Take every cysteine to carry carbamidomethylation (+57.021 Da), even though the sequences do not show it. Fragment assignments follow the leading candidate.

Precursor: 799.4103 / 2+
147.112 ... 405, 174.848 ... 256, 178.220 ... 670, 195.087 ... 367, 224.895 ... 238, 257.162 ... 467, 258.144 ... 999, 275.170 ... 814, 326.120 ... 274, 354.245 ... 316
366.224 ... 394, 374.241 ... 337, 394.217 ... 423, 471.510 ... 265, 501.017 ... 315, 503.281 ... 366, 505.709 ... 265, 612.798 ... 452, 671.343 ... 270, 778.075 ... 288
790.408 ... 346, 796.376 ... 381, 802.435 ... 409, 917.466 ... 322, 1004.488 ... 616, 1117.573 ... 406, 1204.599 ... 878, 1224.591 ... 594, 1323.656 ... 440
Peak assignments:
y1	147.112
y2	275.170
y3	374.241
y4	503.281
y7	802.435
y8	917.466
y9	1004.488
y10	1117.573
y11	1204.599
y12++	671.343
b3	257.162
b4	394.217
b12	1224.591
b12++	612.798
b13	1323.656
y2-NH3	258.144
a4	366.224
parent-H2O++	790.408
int GH	195.087
Call: AKGHSLSDGLEEVQK [0.99]
Modified residues: none | Formula: C67H112N20O25 | Monoisotopic mass: 1596.8107 Da | Mass error: -2.9 ppm | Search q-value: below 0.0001 | From protein: Metaxin-2 (MTX2, O75431) | Protein's organism: Homo sapiens | Stretches of unproven order: A1-G3, G9-E11

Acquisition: Origin (species): Homo sapiens. The sample: material: retinal pigment epithelium, organelle-enriched fraction; clinical group: early AMD (Minnesota Grading System stage 2). Enzyme: trypsin. Mass spectrometer: Orbitrap Fusion Lumos.